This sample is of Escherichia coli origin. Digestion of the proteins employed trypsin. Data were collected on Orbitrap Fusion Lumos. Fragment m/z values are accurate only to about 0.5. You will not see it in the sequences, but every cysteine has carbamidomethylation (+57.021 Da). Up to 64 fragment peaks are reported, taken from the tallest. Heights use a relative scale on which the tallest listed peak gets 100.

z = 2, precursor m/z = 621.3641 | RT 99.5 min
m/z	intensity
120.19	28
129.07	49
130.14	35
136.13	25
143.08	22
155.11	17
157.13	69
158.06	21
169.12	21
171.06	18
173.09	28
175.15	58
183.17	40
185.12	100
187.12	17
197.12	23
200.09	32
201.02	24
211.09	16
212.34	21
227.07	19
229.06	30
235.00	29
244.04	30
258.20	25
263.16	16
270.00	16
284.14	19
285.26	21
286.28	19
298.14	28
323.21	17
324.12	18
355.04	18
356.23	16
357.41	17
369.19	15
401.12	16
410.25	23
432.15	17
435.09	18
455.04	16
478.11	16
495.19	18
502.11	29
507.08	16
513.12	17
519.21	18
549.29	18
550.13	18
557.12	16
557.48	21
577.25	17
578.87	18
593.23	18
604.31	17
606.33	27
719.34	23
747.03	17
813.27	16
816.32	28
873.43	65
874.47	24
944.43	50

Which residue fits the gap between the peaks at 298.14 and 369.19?
Measured gap 71.05 versus residue mass 71.04: a match to alanine (A).

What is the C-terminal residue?
Residue: arginine (R).

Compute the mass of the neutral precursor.
By the relation M = (m/z − 1.00728) × 2, M is 1240.714 Da.

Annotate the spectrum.
175.15,y1 +R
432.15,y4 +VSA
519.21,y5 +S
606.33,y6 +S
719.34,y7 +L
816.32,y8 +P
873.43,y9 +G
944.43,y10 +A
185.12,b2 +AL
298.14,b3 +L
369.19,b4 +A
229.06,y2-NH3
157.13,a2
874.47,y9 13C

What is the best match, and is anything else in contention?
ALLAGPLSSVSAR [99%]

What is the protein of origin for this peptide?
Lactose operon repressor (lacI, P03023), residues 183 to 195; number of other genes with the same peptide: 1.